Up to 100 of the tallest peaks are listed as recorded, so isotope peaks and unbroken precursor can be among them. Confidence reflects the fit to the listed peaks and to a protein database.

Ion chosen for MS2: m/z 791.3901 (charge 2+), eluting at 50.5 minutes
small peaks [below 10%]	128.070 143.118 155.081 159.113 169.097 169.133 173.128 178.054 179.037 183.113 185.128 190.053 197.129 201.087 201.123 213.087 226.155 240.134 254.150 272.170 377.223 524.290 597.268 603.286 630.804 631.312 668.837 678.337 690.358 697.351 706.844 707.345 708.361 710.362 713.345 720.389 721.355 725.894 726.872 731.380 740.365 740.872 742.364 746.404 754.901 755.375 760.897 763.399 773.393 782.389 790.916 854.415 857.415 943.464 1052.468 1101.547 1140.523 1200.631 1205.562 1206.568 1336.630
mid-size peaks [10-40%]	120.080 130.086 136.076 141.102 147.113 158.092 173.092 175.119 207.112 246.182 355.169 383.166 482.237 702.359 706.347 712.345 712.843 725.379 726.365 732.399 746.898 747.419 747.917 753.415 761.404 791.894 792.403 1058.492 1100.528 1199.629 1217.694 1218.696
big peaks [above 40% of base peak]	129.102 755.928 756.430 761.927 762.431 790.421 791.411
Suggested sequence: TSGHVDKFADFMVK, 0.99
Modifications: none
Formula: C71H108N18O21S
Monoisotopic mass: 1580.7657 Da
Error: -0.0 ppm
Intensity explained: 24%
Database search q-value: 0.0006
Protein match: Glycine--tRNA ligase (GARS1, P41250)
Location: 191-204
Residues whose order the peaks leave open: none
Ion assignments:
| m/z | ion |
|---|---|
| 147.113 | y1 |
| 246.182 | y2 |
| 377.223 | y3 |
| 524.290 | y4 |
| 710.362 | y6 |
| 857.415 | y7 |
| 1100.528 | y9 |
| 1199.629 | y10 |
| 668.837 | y11++ |
| 697.351 | y12++ |
| 740.872 | y13++ |
| 383.166 | b4 |
| 482.237 | b5 |
| 597.268 | b6 |
| 725.379 | b7 |
| 943.464 | b9 |
| 1058.492 | b10 |
| 1205.562 | b11 |
| 603.286 | b11++ |
| 1336.630 | b12 |
| 129.102 | y1-H2O |
| 130.086 | y1-NH3 |
| 854.415 | b8-H2O |
| 355.169 | a4 |
| 782.389 | prec-H2O++ |
| 120.080 | immonium F |
| 1101.547 | y9 iso1 |
| 1200.631 | y10 iso1 |
| 1206.568 | b11 iso1 |

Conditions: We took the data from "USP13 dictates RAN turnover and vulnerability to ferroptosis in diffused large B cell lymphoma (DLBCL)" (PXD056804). Sampled organism(s): Homo sapiens. Conditions of this sample: strain: HEK293T; material: cells; genotype: empty vector; medium: DMEM with 10% fetal bovine serum; time: 48 h after transfection. The digestion used trypsin. Instrument: Q Exactive (fragmentation by HCD).